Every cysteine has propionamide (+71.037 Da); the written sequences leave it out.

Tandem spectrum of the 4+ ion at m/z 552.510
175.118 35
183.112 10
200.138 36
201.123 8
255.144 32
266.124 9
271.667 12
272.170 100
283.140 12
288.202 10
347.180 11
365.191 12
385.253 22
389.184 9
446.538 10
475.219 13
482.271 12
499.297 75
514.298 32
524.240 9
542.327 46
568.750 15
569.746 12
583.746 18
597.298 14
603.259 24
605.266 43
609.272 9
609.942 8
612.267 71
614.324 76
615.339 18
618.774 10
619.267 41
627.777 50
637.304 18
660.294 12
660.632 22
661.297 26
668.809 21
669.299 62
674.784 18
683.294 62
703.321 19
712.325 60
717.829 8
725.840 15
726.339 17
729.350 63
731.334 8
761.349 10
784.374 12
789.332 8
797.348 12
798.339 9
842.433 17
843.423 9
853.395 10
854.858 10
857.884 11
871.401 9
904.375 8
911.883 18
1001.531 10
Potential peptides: unassigned

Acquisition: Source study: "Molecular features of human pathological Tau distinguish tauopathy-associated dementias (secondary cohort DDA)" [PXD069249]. Species sampled: Homo sapiens. Conditions of this sample: material: brain tissue, Brodmann area 39; extract: sarkosyl-insoluble fraction; clinical group: Pick's disease. The peptides come from proteins digested with trypsin. For these measurements the instrument was Q Exactive HF and fragmentation was done by HCD.